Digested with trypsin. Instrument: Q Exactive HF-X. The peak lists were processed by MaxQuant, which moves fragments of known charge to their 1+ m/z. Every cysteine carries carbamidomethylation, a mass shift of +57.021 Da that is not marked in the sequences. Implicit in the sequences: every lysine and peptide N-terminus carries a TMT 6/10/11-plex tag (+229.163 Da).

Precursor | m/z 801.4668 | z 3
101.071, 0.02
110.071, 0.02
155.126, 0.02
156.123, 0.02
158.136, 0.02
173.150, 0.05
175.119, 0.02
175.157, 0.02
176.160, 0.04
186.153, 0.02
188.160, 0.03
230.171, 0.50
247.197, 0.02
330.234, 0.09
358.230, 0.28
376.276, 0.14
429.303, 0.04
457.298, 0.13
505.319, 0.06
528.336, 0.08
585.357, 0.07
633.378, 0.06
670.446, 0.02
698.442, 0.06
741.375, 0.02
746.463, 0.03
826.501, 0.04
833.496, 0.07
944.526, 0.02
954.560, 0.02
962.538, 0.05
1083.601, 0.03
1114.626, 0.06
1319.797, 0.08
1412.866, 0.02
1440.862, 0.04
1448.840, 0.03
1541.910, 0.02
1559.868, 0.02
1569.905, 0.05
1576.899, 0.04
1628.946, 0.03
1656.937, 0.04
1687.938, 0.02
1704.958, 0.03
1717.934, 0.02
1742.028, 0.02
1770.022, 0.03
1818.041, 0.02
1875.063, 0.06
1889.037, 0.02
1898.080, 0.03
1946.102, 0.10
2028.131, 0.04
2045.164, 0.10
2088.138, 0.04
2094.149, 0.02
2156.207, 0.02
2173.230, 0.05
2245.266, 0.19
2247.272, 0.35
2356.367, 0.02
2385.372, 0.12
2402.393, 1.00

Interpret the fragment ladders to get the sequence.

Precursor m/z = 801.4668, charge = 3+, neutral mass = 2401.379 Da.

Beginning at water plus a proton (19.018), read the y ions from the C-terminus:
y1 376.276: +357.258 = K(+229.16)
y2 505.319: +129.043 = E
y3 633.378: +128.059 = Q
y4 746.463: +113.085 = L/I
y5 833.496: +87.033 = S
y6 962.538: +129.042 = E
y7 1319.797: +357.259 = K(+229.16)
y8 1448.840: +129.043 = E
y9 1576.899: +128.059 = Q
y10 1704.958: +128.059 = Q
y11 1818.041: +113.083 = L/I
y12 1875.063: +57.022 = G
y13 1946.102: +71.039 = A
y14 2045.164: +99.062 = V
Spacing between the final y ion and MH+: 357.22 = Q with the terminal +229.16

b series (read from the N-terminus; start 1.007, a proton):
b1 358.230: +357.223 = Q with the terminal +229.16
b2 457.298: +99.068 = V
b3 528.336: +71.038 = A
b4 585.357: +57.021 = G
b5 698.442: +113.085 = L/I
b6 826.501: +128.059 = Q
b7 954.560: +128.059 = Q
b8 1083.601: +129.041 = E
b9 1440.862: +357.261 = K(+229.16)
b10 1569.905: +129.043 = E
b11 1656.937: +87.032 = S
b12 1770.022: +113.085 = L/I
b13 1898.080: +128.058 = Q
Interval from the last b ion to the full peptide (MH+ less H2O): 486.30 = a gap (could be E + K(+229.16), in either order)

Matched peptide: QVAGLQQEKESLQEK. Calculated mass: 2401.379 Da. These steps cannot tell L from I.

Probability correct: 99%
Fragment matches: 376.276 is y1; 505.319 is y2; 633.378 is y3; 746.463 is y4; 833.496 is y5; 962.538 is y6; 1319.797 is y7; 1448.840 is y8; 1576.899 is y9; 1704.958 is y10; 1818.041 is y11; 1875.063 is y12; 1946.102 is y13; 2045.164 is y14; 358.230 is b1; 457.298 is b2; 528.336 is b3; 585.357 is b4; 698.442 is b5; 826.501 is b6; 954.560 is b7; 1083.601 is b8; 1440.862 is b9; 1569.905 is b10; 1656.937 is b11; 1770.022 is b12; 1898.080 is b13; 944.526 is y6-H2O; 1559.868 is y9-NH3; 1687.938 is y10-NH3; 2028.131 is y14-NH3; 330.234 is a1; 429.303 is a2; 670.446 is a5; 1412.866 is a9; 1541.910 is a10; 1628.946 is a11; 1742.028 is a12; 2402.393 is p; 101.071 is Q immonium; 230.171 is cleaved tag